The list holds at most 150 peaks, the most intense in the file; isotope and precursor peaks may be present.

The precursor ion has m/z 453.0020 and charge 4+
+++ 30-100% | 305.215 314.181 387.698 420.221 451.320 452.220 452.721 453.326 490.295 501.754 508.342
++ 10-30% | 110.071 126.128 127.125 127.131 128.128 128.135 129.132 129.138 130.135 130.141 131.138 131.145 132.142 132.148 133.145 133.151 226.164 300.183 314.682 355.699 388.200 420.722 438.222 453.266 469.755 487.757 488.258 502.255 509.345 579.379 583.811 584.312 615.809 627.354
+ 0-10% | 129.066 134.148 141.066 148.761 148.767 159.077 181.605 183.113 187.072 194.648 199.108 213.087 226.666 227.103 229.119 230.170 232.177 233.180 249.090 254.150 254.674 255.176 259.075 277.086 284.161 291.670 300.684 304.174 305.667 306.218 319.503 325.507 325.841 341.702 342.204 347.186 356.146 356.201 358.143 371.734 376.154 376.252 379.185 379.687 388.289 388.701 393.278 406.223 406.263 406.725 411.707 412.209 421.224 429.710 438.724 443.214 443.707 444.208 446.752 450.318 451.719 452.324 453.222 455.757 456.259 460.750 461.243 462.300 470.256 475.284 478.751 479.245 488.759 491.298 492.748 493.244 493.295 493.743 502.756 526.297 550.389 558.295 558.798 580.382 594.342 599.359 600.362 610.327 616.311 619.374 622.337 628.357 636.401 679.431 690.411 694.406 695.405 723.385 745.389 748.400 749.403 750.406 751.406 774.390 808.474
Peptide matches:
1) (tmtpro)-ANHM(ox)EVLDAGK(tmtpro) (confidence 99%)
Modifications: a TMTpro tag on the N-terminus, oxidation on M4 and a TMTpro tag on K11
Theoretical neutral mass: 1807.9748 Da
Explained intensity: 58%
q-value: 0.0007
Taxon: Mus musculus
Peak identities: 508.342 -> y2, 451.320 -> y1, 387.698 -> b4^2, 314.181 -> b3^2, 501.754 -> b6^2, 490.295 -> b2, 305.215 -> whole tag, 502.255 -> b6^2 iso1, 627.354 -> b3, 388.200 -> b4^2 iso1, 226.164 -> y1^2, 129.132 -> reporter, 131.138 -> reporter, 509.345 -> y2 iso1, 128.135 -> reporter, 129.138 -> reporter, 131.145 -> reporter, 132.142 -> reporter, 128.128 -> reporter, 132.148 -> reporter, 133.145 -> reporter, 130.135 -> reporter, 127.131 -> reporter, 133.151 -> reporter, 130.141 -> reporter, 615.809 -> b8^2, 314.682 -> b3^2 iso1, 127.125 -> reporter, 110.071 -> immonium H, 126.128 -> reporter, 579.379 -> y3, 616.311 -> b8^2 iso1, 452.324 -> y1 iso1, 134.148 -> reporter, 599.359 -> a3, 628.357 -> b3 iso1, 159.077 -> DA-CO internal, 254.674 -> y2^2, 443.707 -> b5-NH3^2, 491.298 -> b2 iso1, 376.252 -> b1, 229.119 -> EV internal, 444.208 -> b5-NH3^2 iso1, 277.086 -> M(ox)E internal, 694.406 -> y4, 376.154 -> M(ox)EV internal, 305.667 -> b3-NH3^2, 306.218 -> whole tag iso1, 379.185 -> b4-NH3^2, 493.244 -> b6-NH3^2, 226.666 -> y1^2 iso1, 502.756 -> b6^2 iso2, 580.382 -> y3 iso1, 462.300 -> a2, 342.204 -> EVL internal, 610.327 -> b3-NH3, 558.295 -> b7^2, 379.687 -> b4-NH3^2 iso1, 600.362 -> a3 iso1, 129.066 -> AG internal, 493.743 -> b6-NH3^2 iso1, 492.748 -> b6-H2O^2, 388.701 -> b4^2 iso2, 187.072 -> DA internal, 249.090 -> M(ox)E-CO internal, 774.390 -> b4, 695.405 -> y4 iso1, 358.143 -> M(ox)EV-H2O internal, 259.075 -> M(ox)E-H2O internal, 255.176 -> y2^2 iso1, 443.214 -> b5-H2O^2

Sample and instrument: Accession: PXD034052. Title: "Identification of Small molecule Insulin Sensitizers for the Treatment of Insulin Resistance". The sample was taken from Mus musculus. Proteins were proteolysed with trypsin. The instrument in this experiment was Orbitrap Eclipse; ions were fragmented by HCD.